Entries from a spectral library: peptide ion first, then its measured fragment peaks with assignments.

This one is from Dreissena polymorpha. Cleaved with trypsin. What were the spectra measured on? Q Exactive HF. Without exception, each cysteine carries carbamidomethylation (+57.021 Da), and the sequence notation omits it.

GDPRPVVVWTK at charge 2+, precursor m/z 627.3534
102.056 4
110.072 59
112.087 2 imm R-NH3
120.081 14
126.056 2
129.102 65 y1-H2O
130.065 29
130.086 24 y1-NH3
133.043 5
136.075 23
138.054 3
147.113 47 y1
159.078 3
159.092 52 imm W
159.113 3
169.133 4
173.128 3
175.119 15
183.149 12
187.144 4
197.129 2
201.123 8
215.140 3
226.118 3
229.118 3
230.149 9 y2-H2O
237.135 8
248.161 38 y2
254.161 21
288.134 3
296.107 9
296.196 3 int PVV
298.102 2
324.102 3
344.002 2
383.240 3
417.753 4
434.241 17 y3
450.283 3 int PRPV
521.358 4
530.307 3
532.327 3 y9-H2O++
533.311 4 y4
541.330 100 y9++
541.423 4
549.350 16 int PRPVV
620.422 16
621.437 3
648.420 53 int PRPVVV
721.401 3 b7
731.384 3
788.481 2
806.499 19
808.388 3
820.480 7 b8
828.496 9 y7
829.512 4
834.495 33
858.437 9
891.530 4
907.554 3
917.536 10
935.546 12
1072.851 2
Estimated confidence: 99%

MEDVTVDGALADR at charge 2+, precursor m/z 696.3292
101.071 10
102.055 14 imm E
104.053 56 imm M
110.071 79
112.088 9 imm R-NH3
120.081 58
129.102 100
136.076 56
138.055 8
147.113 16
159.091 28
169.133 32
173.128 11 int VT-CO
175.119 76 y1
185.164 12
186.123 8
187.107 12
188.074 12
201.123 15 int VT
212.106 9
214.206 13
214.230 22
217.137 11
226.117 9
233.095 47 a2
261.090 32 b2
361.186 9 y3
376.116 91 b3
447.192 12
602.329 87 y6
717.351 50 y7
816.420 42 y8
917.471 90 y9
1016.529 14 y10
1042.554 14
1131.567 36 y11
1162.411 9
Estimated confidence: 99%

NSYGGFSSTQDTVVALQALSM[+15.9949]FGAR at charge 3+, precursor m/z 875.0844
185.128 15 int AL
200.139 7
201.122 7 int TV
202.082 31 b2
240.098 41
242.150 45 int LQ
246.156 19 y2
258.107 39
303.177 29 y3
304.976 8
313.187 33 int ALQ
325.187 13
327.129 7
347.135 24 b3-H2O
353.182 35
365.145 31 b3
371.191 20
422.166 8 b4
450.246 52 y4
466.269 7
519.206 6
533.284 17 y5-CH4SO
581.238 7
597.287 24 y5
598.275 7
608.248 7 b6-H2O
609.239 14 b6-NH3
614.254 19
620.320 69
623.254 16
626.258 18 b6
663.785 35
666.299 7 y6-H2O
672.791 8
684.312 93 y6
696.270 8 b7-NH3
713.283 7 b7
722.322 9
733.399 75 y7-CH4SO
797.399 74 y7
804.436 84 y8-CH4SO
868.436 100 y8
915.473 16
932.498 80 y9-CH4SO
979.473 16 y9-NH3
996.494 74 y9
1045.579 47 y10-CH4SO
1109.577 36 y10
1116.615 50 y11-CH4SO
1133.509 7
1144.465 16 b11
1180.618 41 y11
1215.693 34 y12-CH4SO
1227.494 33 b12-H2O
1234.562 21
1245.513 24 b12
1279.677 24 y12
1326.555 19 b13-H2O
1344.572 26 b13
1397.647 28
1398.617 31
1510.704 19
1511.704 22
1514.665 11 b15
Estimated confidence: 99%